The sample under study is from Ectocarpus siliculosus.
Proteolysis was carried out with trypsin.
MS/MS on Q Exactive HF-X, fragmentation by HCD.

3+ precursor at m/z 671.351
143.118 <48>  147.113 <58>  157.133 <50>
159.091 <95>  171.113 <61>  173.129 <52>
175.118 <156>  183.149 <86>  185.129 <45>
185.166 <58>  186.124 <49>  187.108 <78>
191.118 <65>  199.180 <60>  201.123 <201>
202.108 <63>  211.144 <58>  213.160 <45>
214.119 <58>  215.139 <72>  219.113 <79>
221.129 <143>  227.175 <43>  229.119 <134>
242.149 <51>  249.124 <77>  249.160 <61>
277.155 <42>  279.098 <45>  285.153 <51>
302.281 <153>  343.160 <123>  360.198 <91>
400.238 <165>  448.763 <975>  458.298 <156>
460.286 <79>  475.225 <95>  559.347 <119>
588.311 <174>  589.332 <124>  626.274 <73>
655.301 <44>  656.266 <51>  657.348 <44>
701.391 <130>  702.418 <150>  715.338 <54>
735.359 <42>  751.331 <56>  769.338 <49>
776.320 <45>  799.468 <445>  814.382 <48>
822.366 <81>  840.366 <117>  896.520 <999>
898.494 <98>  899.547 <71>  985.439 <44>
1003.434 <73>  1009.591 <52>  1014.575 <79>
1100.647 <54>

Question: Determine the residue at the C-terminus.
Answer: Arginine, R.

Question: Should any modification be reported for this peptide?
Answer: No reportable modification.

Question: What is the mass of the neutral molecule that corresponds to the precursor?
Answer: Neutral mass = 3 × (m/z − 1.00728) = 2011.031 Da.

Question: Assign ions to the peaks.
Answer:
  175.118 y1
  460.286 y4
  589.332 y5
  702.418 y6
  799.468 y7
  400.238 y7 2+
  896.520 y8
  448.763 y8 2+
  1009.591 y9
  249.124 b2
  656.266 b5
  769.338 b6
  840.366 b7
  1003.434 b8
  751.331 b6-H2O
  822.366 b7-H2O
  985.439 b8-H2O
  221.129 a2
  157.133 internal LA-CO
  183.149 internal LP-CO
  185.129 internal LA
  211.144 internal LP
  249.160 internal YL-CO
  277.155 internal YL
  279.098 internal DY

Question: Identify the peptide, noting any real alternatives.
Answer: TFEDYLAYLPPLEIATR (confidence 0.99)

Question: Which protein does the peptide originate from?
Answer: Lipoxygenase (LOX1, D7G112), residues 669 to 685.

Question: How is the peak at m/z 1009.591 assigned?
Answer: The ion at m/z 1009.591 is y9, corresponding to the last 9 residues (LPPLEIATR), charge 1+.

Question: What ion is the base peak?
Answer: m/z 896.520 = y8; the last 8 residues (PPLEIATR), charge 1+.

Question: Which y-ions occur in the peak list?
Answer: y1, y4, y5, y6, y7, y8 and y9.